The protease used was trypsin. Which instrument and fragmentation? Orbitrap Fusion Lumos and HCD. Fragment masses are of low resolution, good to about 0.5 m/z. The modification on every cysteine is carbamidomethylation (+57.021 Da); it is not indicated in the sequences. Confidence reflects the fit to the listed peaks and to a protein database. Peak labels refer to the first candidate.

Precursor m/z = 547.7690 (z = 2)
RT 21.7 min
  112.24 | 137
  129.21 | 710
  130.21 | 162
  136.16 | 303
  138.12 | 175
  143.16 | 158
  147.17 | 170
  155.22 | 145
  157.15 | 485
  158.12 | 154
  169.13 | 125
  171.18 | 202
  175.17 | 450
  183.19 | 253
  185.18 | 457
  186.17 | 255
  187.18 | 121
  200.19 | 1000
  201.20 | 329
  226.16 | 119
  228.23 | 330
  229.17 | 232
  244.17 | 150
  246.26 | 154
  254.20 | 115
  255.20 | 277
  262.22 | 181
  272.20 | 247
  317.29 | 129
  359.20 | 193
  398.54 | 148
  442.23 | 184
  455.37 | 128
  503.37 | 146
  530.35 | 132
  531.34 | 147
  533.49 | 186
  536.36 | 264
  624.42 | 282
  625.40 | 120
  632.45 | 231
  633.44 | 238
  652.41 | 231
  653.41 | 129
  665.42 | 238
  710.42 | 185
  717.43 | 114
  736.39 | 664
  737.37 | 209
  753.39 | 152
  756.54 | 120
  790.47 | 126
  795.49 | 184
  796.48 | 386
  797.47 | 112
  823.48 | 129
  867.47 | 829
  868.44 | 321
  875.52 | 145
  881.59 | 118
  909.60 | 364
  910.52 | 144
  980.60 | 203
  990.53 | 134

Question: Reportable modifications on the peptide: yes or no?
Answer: No modifications to list.

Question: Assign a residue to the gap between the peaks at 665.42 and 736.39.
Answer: Here the gap is 70.97, a match for alanine (A) with its residue mass of 71.04.

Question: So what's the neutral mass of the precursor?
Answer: Applying (m/z − 1.00728) × 2 yields 1093.523 Da.

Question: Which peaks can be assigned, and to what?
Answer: 175.17 [y1 +R] | 272.20 [y2 +P] | 536.36 [y4 +TY] | 665.42 [y5 +E] | 736.39 [y6 +A] | 867.47 [y7 +M] | 980.60 [y8 +L] | 228.23 [b2 +NL] | 359.20 [b3 +M] | 823.48 [b7] | 157.15 [y1-H2O] | 254.20 [y2-H2O] | 255.20 [y2-NH3] | 200.19 [a2] | 531.34 [a5] | 136.16 [Y immonium] | 737.37 [y6+i] | 868.44 [y7+i]

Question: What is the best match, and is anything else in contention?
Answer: NLMAETYPR
Certainty: 0.99

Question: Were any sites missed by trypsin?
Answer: None present.

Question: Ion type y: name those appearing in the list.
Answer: y1, y2, y4, y5, y6, y7 and y8.

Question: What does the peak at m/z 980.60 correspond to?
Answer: At m/z 980.60: y8, corresponding to the last 8 residues (LMAETYPR), charge 1+.

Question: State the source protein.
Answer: Cytochrome bd-II ubiquinol oxidase subunit 1 (appC, P26459), residues 309 to 317.